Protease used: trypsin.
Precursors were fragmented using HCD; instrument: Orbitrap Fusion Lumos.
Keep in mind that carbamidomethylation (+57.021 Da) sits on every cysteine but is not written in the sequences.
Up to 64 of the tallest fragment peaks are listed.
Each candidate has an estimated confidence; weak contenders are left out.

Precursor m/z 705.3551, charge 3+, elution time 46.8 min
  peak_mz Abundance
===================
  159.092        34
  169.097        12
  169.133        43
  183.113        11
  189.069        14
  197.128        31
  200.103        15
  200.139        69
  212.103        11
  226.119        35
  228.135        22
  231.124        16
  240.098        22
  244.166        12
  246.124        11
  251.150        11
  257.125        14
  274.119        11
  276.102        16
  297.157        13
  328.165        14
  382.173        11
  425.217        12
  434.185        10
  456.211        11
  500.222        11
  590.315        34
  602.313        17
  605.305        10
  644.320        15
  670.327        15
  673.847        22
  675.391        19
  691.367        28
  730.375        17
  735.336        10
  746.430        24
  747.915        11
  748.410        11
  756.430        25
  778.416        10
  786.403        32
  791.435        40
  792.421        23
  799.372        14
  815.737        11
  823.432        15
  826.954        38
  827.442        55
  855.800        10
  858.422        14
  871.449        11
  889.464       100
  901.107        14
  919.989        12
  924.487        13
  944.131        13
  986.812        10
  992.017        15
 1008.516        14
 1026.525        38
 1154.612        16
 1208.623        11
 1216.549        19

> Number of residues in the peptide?
Length: 20 residues.

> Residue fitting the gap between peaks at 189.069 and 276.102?
Delta = 87.033; match: serine (S) (residue mass 87.032).

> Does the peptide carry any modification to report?
No, there is none to report.

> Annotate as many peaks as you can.
590.32 = y6 | 691.37 = y7 +T | 792.42 = y8 +T | 889.46 = y9 +P | 1026.53 = y10 +H | 1154.61 = y11 +K | 747.92 = y14^2 +LVQ | 791.44 = y15^2 +S | 826.95 = y16^2 +A | 919.99 = y17^2 +W | 992.02 = y19^2 +GS | 189.07 = b2 +MG | 276.10 = b3 +S | 200.14 = y2-H2O | 871.45 = y9-H2O | 1008.52 = y10-H2O | 159.09 = imm(W) | 748.41 = y14^2+i

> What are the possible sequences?
MGSWASLVQKHPTTPSSTAK (0.90)

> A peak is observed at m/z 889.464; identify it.
The signal at m/z 889.464 corresponds to y9, namely the last 9 residues (PTTPSSTAK), charge 1+.

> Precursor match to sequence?
Computed m/z 705.3615, giving -9.1 ppm error.

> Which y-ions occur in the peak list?
y6, y7, y8, y9, y10, y11, y14, y15, y16, y17 and y19.

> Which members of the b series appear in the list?
b2 and b3.